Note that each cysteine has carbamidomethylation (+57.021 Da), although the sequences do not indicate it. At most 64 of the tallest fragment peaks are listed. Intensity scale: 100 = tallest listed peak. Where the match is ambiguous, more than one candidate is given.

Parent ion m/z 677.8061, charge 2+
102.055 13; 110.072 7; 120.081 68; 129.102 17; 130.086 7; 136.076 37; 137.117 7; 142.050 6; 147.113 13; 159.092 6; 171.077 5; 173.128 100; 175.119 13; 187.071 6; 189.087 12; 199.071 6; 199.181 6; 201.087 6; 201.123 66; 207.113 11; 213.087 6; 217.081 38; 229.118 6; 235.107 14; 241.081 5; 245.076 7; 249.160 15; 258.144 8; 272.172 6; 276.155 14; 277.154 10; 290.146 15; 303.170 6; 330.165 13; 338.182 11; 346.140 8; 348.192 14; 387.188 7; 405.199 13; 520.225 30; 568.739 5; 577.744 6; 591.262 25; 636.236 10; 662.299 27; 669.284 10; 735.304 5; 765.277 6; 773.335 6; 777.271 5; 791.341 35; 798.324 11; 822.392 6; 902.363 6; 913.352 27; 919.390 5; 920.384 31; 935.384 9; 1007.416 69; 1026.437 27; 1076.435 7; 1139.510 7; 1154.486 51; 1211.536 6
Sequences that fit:
1. SLFSEEAAN[Deamidated]EEK (confidence 99%)
PTMs: deamidation on N9
Chemical formula: C57H87N13O25
Error: +3.0 ppm
Protein: Steroid receptor RNA activator 1 (SRA1, Q9HD15)
Observed mass: 1353.598 Da
Order not shown by the fragments: S1-L2
Peak labels: 102.055 = Imm-E | 120.081 = Imm-F | 129.102 = y1-H2O | 130.086 = y1-NH3 | 147.113 = y1 | 173.128 = a2 | 187.071 = int(AN[Deamidated]) | 189.087 = int(SE-CO) | 199.071 = int(SE-H2O) | 201.087 = int(EA) | 201.123 = b2 | 207.113 = int(FS-CO) | 217.081 = int(SE) | 235.107 = int(FS) | 245.076 = int(N[Deamidated]E) | 258.144 = y2-H2O | 276.155 = y2 | 348.192 = b3 | 387.188 = y3-H2O | 405.199 = y3 | 520.225 = y4 | 568.739 = y10-H2O++ | 577.744 = y10++ | 591.262 = y5 | 662.299 = y6 | 669.284 = p-NH3++ | 773.335 = y7-H2O | 791.341 = y7 | 920.384 = y8 | 1007.416 = y9 | 1154.486 = y10

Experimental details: Species of origin: Homo sapiens. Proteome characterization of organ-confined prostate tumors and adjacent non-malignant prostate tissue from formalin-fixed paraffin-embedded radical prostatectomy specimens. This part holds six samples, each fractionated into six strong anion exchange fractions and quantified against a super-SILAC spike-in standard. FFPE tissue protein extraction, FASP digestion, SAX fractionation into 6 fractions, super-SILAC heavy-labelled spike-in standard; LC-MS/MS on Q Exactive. The digestion used trypsin. Acquired with HCD fragmentation.